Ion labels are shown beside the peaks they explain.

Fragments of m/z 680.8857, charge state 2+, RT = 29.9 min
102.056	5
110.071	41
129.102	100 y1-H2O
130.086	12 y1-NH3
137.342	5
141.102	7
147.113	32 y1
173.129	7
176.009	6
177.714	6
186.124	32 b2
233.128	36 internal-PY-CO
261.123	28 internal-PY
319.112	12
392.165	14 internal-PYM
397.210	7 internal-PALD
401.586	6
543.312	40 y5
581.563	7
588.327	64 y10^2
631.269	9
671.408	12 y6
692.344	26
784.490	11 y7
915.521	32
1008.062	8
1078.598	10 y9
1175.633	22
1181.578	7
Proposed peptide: GKPYMLKPALDK (secure, 99%)
Mods: none
Calculated mass: 1359.7584 Da
Explained intensity: 66%
Bonds covered: 6 of 11
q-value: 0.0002
Organism: Helicobacter pylori
Precursor neutral mass: 1359.757 Da

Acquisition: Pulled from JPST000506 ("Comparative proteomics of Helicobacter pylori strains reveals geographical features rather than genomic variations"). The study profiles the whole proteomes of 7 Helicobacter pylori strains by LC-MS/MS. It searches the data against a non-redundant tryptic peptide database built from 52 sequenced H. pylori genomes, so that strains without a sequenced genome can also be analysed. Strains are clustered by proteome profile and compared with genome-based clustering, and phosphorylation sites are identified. The sample: organism: Helicobacter pylori. Enzymatic digestion was performed using trypsin.